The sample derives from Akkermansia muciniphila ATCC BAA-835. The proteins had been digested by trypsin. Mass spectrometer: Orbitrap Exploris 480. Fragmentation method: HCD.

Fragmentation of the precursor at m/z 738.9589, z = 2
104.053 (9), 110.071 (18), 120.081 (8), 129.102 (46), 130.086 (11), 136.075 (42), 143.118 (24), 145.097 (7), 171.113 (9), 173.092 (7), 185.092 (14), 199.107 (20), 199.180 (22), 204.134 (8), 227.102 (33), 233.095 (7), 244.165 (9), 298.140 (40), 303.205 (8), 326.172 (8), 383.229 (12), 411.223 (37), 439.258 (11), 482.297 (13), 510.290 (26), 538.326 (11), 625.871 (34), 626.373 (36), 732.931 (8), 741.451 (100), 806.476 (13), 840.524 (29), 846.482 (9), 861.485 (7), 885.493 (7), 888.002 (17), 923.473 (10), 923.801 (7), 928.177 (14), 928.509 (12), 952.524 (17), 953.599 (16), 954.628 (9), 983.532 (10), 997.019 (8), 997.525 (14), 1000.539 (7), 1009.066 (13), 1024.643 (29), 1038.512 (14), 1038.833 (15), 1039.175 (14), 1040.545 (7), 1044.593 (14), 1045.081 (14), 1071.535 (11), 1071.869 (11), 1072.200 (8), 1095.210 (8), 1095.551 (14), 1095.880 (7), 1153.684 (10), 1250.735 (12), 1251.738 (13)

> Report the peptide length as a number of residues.
Length: 14 residues.

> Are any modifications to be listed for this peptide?
No.

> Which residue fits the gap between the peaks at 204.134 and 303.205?
They sit 99.071 apart, and that matches valine (V) (residue mass 99.068).

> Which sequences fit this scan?
LIPEALVPVEIVGK
Confidence: firm

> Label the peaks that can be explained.
129.102 = y1-H2O | 130.086 = y1-NH3 | 199.180 = a2 | 204.134 = y2 | 298.140 = PEA internal | 303.205 = y3 | 326.172 = PVE internal | 411.223 = IPEA internal | 439.258 = PVEI internal | 510.290 = PEALV internal | 538.326 = PVEIV internal | 625.871 = y12(2+) | 626.373 = y12(2+) M+1 | 741.451 = y7 | 840.524 = y8 | 953.599 = y9 | 1024.643 = y10 | 1153.684 = y11 | 1250.735 = y12 | 1251.738 = y12 M+1

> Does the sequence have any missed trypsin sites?
Zero missed sites.

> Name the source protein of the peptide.
Catalase (Amuc_2070, B2UPA8), residues 357 to 370.

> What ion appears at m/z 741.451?
The peak at m/z 741.451 is assigned to y7, which represents the last 7 residues (PVEIVGK), charge 1+.

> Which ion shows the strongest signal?
m/z 741.451 corresponds to y7, i.e. the last 7 residues (PVEIVGK), charge 1+.